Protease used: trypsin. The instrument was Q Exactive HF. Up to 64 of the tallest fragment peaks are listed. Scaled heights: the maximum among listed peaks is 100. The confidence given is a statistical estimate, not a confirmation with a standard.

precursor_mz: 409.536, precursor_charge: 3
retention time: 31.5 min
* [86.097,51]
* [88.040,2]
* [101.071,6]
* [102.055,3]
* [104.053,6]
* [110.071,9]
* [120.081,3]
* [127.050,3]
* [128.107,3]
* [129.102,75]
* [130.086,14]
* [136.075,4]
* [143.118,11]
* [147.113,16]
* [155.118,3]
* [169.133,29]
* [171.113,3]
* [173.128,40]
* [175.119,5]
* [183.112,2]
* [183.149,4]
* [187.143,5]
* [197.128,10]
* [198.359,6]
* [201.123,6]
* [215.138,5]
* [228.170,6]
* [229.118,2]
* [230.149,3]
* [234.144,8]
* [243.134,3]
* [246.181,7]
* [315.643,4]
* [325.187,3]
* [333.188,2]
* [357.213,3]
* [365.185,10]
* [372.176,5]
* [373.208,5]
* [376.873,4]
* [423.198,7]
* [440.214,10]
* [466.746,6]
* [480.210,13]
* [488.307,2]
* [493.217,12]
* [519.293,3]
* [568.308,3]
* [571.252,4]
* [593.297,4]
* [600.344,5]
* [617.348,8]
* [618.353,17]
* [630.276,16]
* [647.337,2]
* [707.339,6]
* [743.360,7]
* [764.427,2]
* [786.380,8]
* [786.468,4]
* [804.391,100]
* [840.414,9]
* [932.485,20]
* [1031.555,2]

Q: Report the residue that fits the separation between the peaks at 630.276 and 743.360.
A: The difference is 113.084, which corresponds to leucine or isoleucine (L/I), residue mass 113.084.

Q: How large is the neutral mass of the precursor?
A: In daltons, 1225.586, from (m/z − 1.00728) × 3.

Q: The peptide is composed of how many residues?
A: 11 residues.

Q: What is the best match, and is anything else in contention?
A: DGLTPLHC(+57.02)ASR
Est. probability: 98%
Next best: none in contention

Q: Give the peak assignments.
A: 86.097 [immonium L/I], 88.040 [a1], 110.071 [immonium H], 175.119 [y1], 315.643 [y5^2], 333.188 [y3], 493.217 [y4], 630.276 [y5], 743.360 [y6], 840.414 [y7]
Probable co-eluting peptide: VPVKPNIDMSK [z=3] - 147.113 [y1], 197.128 [b2], 234.144 [y2], 365.185 [y3], 480.210 [y4], 593.297 [y5], 707.339 [y6], 804.391 [y7], 932.485 [y8], 1031.555 [y9]